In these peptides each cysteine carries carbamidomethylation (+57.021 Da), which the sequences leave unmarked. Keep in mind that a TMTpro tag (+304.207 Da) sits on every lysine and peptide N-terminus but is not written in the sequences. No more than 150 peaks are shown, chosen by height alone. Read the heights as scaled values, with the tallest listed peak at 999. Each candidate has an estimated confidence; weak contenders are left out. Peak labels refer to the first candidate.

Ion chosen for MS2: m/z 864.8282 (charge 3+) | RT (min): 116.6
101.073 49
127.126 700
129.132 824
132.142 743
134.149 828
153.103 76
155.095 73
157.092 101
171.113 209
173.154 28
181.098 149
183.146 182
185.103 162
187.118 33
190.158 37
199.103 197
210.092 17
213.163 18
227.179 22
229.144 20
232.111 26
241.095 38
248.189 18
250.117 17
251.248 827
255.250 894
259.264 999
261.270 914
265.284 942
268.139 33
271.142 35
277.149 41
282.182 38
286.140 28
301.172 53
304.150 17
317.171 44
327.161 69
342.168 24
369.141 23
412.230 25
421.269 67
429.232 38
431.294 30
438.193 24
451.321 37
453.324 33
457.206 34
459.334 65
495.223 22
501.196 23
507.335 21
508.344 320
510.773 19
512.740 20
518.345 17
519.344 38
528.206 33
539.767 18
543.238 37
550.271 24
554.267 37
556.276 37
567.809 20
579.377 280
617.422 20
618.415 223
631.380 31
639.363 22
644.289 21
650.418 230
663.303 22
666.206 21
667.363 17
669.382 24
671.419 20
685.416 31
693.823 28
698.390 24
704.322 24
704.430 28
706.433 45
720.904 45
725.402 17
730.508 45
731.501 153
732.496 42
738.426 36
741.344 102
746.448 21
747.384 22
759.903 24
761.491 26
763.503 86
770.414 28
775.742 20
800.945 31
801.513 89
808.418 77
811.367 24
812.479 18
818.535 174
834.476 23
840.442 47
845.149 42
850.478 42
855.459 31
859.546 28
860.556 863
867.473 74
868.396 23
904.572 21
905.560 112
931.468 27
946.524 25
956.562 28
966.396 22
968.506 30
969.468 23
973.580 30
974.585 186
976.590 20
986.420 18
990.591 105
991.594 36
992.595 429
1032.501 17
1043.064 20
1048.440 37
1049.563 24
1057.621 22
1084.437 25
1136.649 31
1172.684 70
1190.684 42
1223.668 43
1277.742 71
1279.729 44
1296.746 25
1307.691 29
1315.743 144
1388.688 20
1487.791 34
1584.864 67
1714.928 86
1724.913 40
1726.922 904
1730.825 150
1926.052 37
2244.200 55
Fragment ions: 451.321 y1, 508.344 y2, 579.377 y3, 650.418 y4, 763.503 y5, 860.556 y6, 1315.743 y10, 800.945 y13++, 519.344 b2, 618.415 b3, 731.501 b4, 818.535 b5, 905.560 b6, 992.595 b7, 1190.684 b9, 1277.742 b10, 974.585 b7-H2O, 1172.684 b9-H2O, 1714.928 b14-H2O, 1926.052 b16-NH3, 1296.746 parent++, 282.182 internal-PLA, 286.140 internal-SPT, 127.126 tag reporter, 129.132 tag reporter, 132.142 tag reporter, 134.149 tag reporter
Best candidate: TLVLSSSPTSPTQEPLAAGK
Estimated confidence: firm
Mods: only the fixed ones; Error: -1.5 ppm; Intensity explained: 40%; Cleavages seen: 14 of 19; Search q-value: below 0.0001; Protein match: RAB3A-interacting protein (Rab3ip, G3HZ44); Residues: 241-260; Precursor neutral mass: 2591.463 Da; Order taken from the database: T1-L2, P8-T9, P11-E14

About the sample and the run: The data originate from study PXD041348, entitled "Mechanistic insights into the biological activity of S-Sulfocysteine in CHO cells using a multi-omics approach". Sample from Cricetulus griseus. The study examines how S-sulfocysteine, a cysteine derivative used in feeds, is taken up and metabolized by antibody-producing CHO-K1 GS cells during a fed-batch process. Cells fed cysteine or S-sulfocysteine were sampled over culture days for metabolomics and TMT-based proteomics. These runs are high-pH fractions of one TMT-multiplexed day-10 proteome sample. Recorded for this sample: run type: fraction series; strain: CHO-K1 GS; material: cells; extract: tryptic peptides, high pH reversed-phase fraction; fraction: fraction 3. Digestion: trypsin. Instrument = timsTOF Pro.